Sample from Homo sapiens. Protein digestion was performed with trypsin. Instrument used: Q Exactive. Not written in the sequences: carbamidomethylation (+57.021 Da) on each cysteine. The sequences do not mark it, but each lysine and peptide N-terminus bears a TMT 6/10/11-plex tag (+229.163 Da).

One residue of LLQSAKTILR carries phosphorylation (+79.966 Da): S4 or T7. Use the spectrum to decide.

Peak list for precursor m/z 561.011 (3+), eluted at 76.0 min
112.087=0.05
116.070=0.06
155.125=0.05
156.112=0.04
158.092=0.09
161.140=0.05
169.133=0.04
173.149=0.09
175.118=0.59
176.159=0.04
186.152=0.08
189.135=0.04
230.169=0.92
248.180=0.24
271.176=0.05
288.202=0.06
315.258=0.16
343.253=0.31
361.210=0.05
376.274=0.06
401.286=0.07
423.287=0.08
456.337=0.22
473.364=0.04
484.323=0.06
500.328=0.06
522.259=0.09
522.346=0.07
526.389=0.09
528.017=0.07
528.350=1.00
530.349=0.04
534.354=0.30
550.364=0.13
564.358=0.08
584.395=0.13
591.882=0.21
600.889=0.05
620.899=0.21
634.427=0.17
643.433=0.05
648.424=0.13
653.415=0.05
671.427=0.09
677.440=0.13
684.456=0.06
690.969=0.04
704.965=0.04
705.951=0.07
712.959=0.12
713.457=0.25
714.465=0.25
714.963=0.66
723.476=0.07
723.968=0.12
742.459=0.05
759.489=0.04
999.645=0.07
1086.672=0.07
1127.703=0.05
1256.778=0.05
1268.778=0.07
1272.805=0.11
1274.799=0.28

When tested against b6++ at 550.364, b4+ at 671.427 and b5+ at 742.459, the placement at T7 holds and the placement at S4 does not. The position is T7, as in LLQSAKT[+79.9663]ILR.

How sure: 99%
What each peak is: 528.350 (precursor-H3PO4+++), 230.169 (whole tag), 175.118 (y1+), 343.253 (b1+), 714.465 (a5+), 456.337 (b2+), 620.899 (y9-H3PO4++), 591.882 (b7-H3PO4++), 315.258 (a1+), 550.364 (b6++), 584.395 (b3+), 648.424 (b8-H3PO4++), 671.427 (b4+), 158.092 (y1-NH3+), 564.358 (y8-H3PO4++), 999.645 (y7-H3PO4+), 401.286 (y3+), 288.202 (y2+), 500.328 (y7-H3PO4++), 484.323 (y4-H3PO4+), 271.176 (y2-NH3+), 112.087 (immonium R-NH3), 742.459 (b5+), 1127.703 (y8-H3PO4+), 653.415 (b4-H2O+), 643.433 (a4+), 704.965 (b9-H3PO4++)